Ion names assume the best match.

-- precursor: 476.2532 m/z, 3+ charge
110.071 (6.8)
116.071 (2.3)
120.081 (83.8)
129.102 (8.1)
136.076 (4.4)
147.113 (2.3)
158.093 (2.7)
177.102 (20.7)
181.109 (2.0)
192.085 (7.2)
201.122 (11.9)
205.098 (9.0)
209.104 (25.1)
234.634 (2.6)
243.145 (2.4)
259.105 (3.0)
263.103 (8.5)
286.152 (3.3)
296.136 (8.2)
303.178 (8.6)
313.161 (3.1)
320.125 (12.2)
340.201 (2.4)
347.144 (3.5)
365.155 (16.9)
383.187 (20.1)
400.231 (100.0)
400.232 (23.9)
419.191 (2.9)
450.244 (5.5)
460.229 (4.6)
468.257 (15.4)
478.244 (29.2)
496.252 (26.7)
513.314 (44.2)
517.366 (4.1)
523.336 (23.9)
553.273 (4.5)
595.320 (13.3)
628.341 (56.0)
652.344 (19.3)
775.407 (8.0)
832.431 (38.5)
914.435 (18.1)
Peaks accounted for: y2 (303.178), y3 (400.231), y4 (513.314), y5 (628.341), y6 (775.407), y7 (832.431), b2 (209.104), b3 (296.136), b4 2+ (192.085), b5 (496.252), b6 (595.320), b7 (652.344), b9 (914.435), y1-NH3 (158.093), y2-NH3 (286.152), b4-H2O (365.155), b5-H2O (478.244), a2 (181.109), a5 (468.257), int GF-CO (177.102), int SI (201.122), int GF (205.098), int FD (263.103), int GFD (320.125), int VGFD (419.191), imm(H) (110.071), imm(F) (120.081)
First choice: AHSSIVGFDLPQR (0.99)
Molecular formula: C63H99N19O19; Error: +0.9 ppm; Intensity explained: 83%; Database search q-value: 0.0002; Order taken from the database: A1-H2, Q12-R13

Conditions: Enzyme used for proteolysis: trypsin.